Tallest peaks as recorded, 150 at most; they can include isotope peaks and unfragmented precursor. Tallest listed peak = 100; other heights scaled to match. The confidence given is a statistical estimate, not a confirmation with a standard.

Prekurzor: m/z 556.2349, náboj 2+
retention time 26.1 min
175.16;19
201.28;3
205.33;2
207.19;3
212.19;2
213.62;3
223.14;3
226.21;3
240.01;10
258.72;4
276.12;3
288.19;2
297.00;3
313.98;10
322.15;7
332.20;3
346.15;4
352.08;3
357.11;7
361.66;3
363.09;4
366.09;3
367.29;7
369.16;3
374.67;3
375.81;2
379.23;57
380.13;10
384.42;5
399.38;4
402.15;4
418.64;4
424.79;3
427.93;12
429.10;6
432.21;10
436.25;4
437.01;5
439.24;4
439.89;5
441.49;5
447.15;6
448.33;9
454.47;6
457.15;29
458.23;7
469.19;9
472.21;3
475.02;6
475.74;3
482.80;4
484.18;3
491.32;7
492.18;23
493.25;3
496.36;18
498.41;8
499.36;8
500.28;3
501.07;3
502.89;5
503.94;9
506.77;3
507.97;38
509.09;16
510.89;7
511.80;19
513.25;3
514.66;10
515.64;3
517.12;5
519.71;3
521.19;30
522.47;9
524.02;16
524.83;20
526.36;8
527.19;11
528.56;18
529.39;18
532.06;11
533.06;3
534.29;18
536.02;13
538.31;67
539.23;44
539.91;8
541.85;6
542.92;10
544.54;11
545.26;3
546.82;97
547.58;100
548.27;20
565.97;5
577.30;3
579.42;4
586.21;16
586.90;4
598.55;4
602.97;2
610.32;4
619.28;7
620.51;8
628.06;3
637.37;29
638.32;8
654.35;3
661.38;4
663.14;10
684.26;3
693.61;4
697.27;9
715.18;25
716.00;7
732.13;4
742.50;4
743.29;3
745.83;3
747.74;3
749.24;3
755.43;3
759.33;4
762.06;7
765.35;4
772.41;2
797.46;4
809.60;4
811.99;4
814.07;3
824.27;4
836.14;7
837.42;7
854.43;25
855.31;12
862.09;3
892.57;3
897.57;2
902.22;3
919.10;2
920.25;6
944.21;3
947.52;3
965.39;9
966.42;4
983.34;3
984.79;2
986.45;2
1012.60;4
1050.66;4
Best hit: EQGC(+57.02)EEGFR
Match confidence: almost certain
Also possible: n/a
PTMs: carbamidomethylation on C4; Elemental formula: C44H66N14O18S; Error: +13.7 ppm; Explained intensity: 27%; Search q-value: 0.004; Observed mass: 1110.455 Da; Order taken from the database: E1-Q2, G3-C4
Matched peaks:
mz,ion
547.58,p-H2O(2+)
379.23,y3
637.37,y5
457.15,b4-H2O
715.18,b6-H2O
854.43,y7
175.16,y1
586.21,b5-H2O
855.31,y7 iso1
427.93,y7(2+)
380.13,y3 iso1
965.39,y8-NH3
638.32,y5 iso1
716.00,b6-H2O iso1
322.15,y2
619.28,y5-H2O
966.42,y8-NH3 iso1

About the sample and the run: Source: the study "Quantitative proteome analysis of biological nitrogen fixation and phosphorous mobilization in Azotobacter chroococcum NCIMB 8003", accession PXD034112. Sample conditions: organism: Azotobacter chroococcum; strain: NCIMB 8003; material: cells. Protein digestion was performed with trypsin. MS/MS on Orbitrap Fusion, fragmentation by CID. Fragments were measured at unit resolution, so match them within 0.5 m/z.